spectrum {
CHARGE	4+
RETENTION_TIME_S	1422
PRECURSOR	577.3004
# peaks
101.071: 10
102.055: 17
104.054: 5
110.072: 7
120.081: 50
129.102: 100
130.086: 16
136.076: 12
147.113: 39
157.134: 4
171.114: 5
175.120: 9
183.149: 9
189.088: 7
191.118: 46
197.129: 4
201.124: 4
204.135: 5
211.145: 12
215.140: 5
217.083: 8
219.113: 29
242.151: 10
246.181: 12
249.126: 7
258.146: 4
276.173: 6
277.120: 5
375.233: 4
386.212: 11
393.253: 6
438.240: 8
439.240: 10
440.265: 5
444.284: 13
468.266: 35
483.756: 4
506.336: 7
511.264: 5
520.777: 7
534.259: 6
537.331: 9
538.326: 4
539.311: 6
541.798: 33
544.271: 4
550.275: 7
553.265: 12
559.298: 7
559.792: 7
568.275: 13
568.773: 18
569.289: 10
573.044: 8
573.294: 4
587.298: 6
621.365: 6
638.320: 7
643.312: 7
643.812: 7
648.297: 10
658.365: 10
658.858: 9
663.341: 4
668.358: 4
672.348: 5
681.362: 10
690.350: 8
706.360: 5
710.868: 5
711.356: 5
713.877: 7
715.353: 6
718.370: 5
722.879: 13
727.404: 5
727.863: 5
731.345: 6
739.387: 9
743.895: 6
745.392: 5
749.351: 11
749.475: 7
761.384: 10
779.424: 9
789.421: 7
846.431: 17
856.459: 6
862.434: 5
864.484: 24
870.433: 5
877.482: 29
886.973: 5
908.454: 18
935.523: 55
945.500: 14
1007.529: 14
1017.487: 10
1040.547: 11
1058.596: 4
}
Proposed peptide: KEFESQIEFKYPVKDYAGK (prob. 0.99)
Modified residues: none
Molecular formula: C108H160N24O32
Calculated mass: 2305.1630 Da
Mass error: +4.1 ppm
Cleavages seen: 12 of 18
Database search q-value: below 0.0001
Protein match: Acetyl-CoA decarbonylase/synthase complex subunit delta (cdhD, Q6LYL0)
Position in protein: 53-71
Taxon: Methanococcus maripaludis
Observed mass: 2305.172 Da
Fragment matches: 101.07 (imm. Q); 102.06 (imm. E); 120.08 (imm. F); 129.10 (y_1-H2O); 130.09 (y_1-NH3); 136.08 (imm. Y); 147.11 (y_1); 204.14 (y_2); 258.15 (b_2); 438.24 (y_4); 439.24 (y_8++); 520.78 (y_9++); 534.26 (b_4); 553.27 (y_5); 573.04 (prec-NH3++++); 573.29 (prec-NH3++++ 13C); 658.37 (y_11++); 681.36 (y_6); 713.88 (y_12-H2O++); 715.35 (b_11++); 722.88 (y_12++); 731.35 (b_6-H2O); 749.35 (b_6); 779.42 (y_13++); 862.43 (b_7); 877.48 (y_8); 886.97 (y_15++); 1040.55 (y_9)

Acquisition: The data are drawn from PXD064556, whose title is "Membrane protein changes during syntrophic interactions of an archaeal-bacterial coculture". The study's record names Nitratidesulfovibrio vulgaris str. Hildenborough and Methanococcus maripaludis S2. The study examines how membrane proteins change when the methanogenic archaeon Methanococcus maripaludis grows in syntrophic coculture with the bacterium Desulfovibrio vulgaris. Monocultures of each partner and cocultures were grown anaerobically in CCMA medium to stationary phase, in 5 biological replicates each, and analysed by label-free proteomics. The sample: treatment: monoculture; material: whole cells; medium: CCMA medium, anaerobic, 37 °C; time: stationary phase. Proteolysis was carried out with trypsin. Acquisition details: instrument Orbitrap Exploris 480, fragmentation HCD.